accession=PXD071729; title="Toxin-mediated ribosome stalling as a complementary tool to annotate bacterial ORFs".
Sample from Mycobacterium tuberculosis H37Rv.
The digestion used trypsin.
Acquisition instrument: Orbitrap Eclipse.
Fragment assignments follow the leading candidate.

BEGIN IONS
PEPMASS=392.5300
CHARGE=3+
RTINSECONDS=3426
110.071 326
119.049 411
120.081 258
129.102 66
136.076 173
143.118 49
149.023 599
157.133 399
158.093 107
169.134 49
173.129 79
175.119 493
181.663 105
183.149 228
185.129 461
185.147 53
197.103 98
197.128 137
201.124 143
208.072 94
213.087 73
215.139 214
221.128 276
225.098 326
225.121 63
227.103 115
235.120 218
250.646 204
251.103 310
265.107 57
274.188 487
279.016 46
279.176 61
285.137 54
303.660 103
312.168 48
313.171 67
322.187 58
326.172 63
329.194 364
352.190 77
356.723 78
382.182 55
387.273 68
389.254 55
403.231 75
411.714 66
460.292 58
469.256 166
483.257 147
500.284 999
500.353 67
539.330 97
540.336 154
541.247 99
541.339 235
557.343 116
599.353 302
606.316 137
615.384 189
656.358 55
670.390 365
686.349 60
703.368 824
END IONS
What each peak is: y1 +R 175.119; y2 +F 322.187; y3 +F 469.256; y4 +H 606.316; y4(2+) 303.660; y5 +P 703.368; y5(2+) 352.190; y1-NH3 158.093; y5-NH3 686.349; a2 221.128; immonium H 110.071; immonium F 120.081
Suggested sequence: TFSHPHFFR (prob. 99%)
Modified residues: none
Elemental formula: C57H74N16O12
Calculated monoisotopic mass: 1174.5672 Da
Error: +0.8 ppm
Backbone bonds with an ion: 5 of 8
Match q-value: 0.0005
Neutral mass: 1174.568 Da